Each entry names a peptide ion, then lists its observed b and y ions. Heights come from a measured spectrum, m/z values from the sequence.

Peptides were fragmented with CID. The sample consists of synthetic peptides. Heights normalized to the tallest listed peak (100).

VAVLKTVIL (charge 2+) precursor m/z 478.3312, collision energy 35
	171.1128 , 33 = b2
	245.1860 , 20 = y2
	270.1812 , 20 = b3
	344.2544 , 4 = y3
	356.2418 , 4 = b7^2
	383.2653 , 20 = b4
	393.2784 , 46 = y7^2
	412.7838 , 27 = b8^2
	428.7969 , 2 = y8^2
	445.3021 , 4 = y4
	511.3603 , 3 = b5
	573.3970 , 28 = y5
	612.4079 , 3 = b6
	686.4811 , 42 = y6
	711.4763 , 29 = b7
	785.5495 , 89 = y7
	824.5604 , 100 = b8
	856.5866 , 7 = y8

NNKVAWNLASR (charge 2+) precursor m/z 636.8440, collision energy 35
	262.1510 , 9 = y2
	333.1881 , 12 = y3
	357.1881 , 48 = b3
	414.2116 , 1 = b7^2
	446.2722 , 10 = y4
	456.2565 , 46 = b4
	522.8011 , 3 = y9^2
	527.2936 , 20 = b5
	560.3151 , 26 = y5
	579.8226 , 45 = y10^2
	713.3729 , 13 = b6
	746.3944 , 45 = y6
	817.4315 , 99 = y7
	827.4158 , 5 = b7
	916.4999 , 100 = y8
	940.4999 , 8 = b8
	1011.5370 , 9 = b9
	1098.5691 , 3 = b10

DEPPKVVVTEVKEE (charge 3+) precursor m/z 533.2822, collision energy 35
	245.0768 , 18 = b2
	277.1030 , 1 = y2
	317.1581 , 1 = y5^2
	342.1296 , 2 = b3
	367.6820 , 17 = y6^2
	383.2107 , 3 = b7^2
	405.1980 , 6 = y3
	417.2162 , 7 = y7^2
	432.7449 , 10 = b8^2
	439.1823 , 1 = b4
	466.7504 , 1 = y8^2
	483.2687 , 14 = b9^2
	504.2664 , 18 = y4
	516.2846 , 8 = y9^2
	547.7900 , 9 = b10^2
	580.3321 , 1 = y10^2
	597.3243 , 10 = b11^2
	628.8585 , 10 = y11^2
	633.3090 , 11 = y5
	661.3718 , 23 = b12^2
	666.3457 , 2 = b6
	677.3848 , 100 = y12^2
	725.8930 , 16 = b13^2
	734.3567 , 16 = y6
	741.9061 , 1 = y13^2
	765.4141 , 9 = b7
	833.4251 , 3 = y7
	864.4825 , 7 = b8

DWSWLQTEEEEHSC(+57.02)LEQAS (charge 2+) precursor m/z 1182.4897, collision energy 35
	434.1881 , 1 = y4
	547.2722 , 2 = y5
	575.2249 , 1 = b4
	688.3090 , 6 = b5
	794.3349 , 1 = y7
	816.3675 , 3 = b6
	895.3809 , 1 = y15^2
	917.4152 , 3 = b7
	931.3938 , 6 = y8
	965.8992 , 2 = b15^2
	988.4205 , 2 = y16^2
	1030.4205 , 13 = b16^2
	1031.9365 , 5 = y17^2
	1046.4578 , 4 = b8
	1060.4364 , 5 = y9
	1094.4498 , 35 = b17^2
	1124.9762 , 4 = y18^2
	1129.9684 , 100 = b18^2
	1304.5430 , 3 = b10
	1318.5216 , 7 = y11
	1433.5856 , 3 = b11
	1447.5642 , 5 = y12
	1548.6118 , 11 = y13
	1570.6445 , 3 = b12
	1657.6765 , 2 = b13
	1676.6704 , 6 = y14
	1789.7545 , 4 = y15
	1817.7072 , 4 = b14
	1930.7913 , 8 = b15

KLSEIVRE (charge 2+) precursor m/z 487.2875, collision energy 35
	242.1863 , 9 = b2
	304.1616 , 5 = y2
	329.2183 , 1 = b3
	403.2299 , 10 = y3
	413.7609 , 18 = b7^2
	423.2400 , 16 = y7^2
	458.2609 , 3 = b4
	516.3140 , 14 = y4
	571.3450 , 3 = b5
	645.3566 , 10 = y5
	670.4134 , 3 = b6
	732.3887 , 100 = y6
	845.4727 , 57 = y7

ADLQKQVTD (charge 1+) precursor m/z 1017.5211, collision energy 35
	428.2140 , 4 = b4
	462.2195 , 1 = y4
	556.3090 , 17 = b5
	590.3144 , 16 = y5
	684.3675 , 37 = b6
	718.3730 , 5 = y6
	783.4359 , 100 = b7
	831.4570 , 42 = y7
	884.4836 , 64 = b8
	946.4840 , 4 = y8